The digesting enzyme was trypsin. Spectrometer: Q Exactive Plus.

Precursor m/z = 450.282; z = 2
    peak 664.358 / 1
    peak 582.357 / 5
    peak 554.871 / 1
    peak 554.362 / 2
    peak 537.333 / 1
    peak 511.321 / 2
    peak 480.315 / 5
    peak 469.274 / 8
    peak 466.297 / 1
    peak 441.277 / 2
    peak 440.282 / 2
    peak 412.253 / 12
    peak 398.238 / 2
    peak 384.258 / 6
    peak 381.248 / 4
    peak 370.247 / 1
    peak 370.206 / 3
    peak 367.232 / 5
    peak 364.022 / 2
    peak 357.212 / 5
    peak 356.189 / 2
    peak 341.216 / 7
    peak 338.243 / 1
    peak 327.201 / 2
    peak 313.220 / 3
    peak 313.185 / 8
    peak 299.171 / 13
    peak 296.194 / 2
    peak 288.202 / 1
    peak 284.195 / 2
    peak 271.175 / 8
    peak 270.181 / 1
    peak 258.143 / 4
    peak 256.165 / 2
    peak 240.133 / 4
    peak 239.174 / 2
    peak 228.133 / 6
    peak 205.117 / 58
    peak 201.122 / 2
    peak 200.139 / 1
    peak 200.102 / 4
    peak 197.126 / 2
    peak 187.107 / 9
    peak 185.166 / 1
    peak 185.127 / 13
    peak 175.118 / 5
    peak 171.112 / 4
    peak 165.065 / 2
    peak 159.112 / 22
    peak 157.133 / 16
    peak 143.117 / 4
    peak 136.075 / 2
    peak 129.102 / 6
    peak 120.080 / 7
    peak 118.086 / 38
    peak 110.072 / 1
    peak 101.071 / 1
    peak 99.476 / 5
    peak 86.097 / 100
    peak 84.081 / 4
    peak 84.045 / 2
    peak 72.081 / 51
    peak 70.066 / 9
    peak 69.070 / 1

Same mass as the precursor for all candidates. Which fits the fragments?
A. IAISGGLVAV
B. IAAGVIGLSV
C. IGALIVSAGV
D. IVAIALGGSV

B, i.e. IAAGVIGLSV.

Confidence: 99%
Peak labels:
86.097  immonium L/I
205.117  y2
72.081  immonium V
118.086  y1
157.133  a2
299.171  int. AAGV
185.127  b2
412.253  b5
187.107  y2-H2O
313.185  b4
341.216  int. AGVI
384.258  a5
228.133  int. AGV
357.212  y4-H2O
582.357  b7
240.133  int. GLS-H2O
258.143  int. GLS
171.112  int. IG
143.117  int. IG-CO
200.102  int. AAG
201.122  int. LS
284.195  int. IGL
554.362  a7
441.277  p-H2O^2
256.165  b3
327.201  int. GVIG
270.181  int. GVI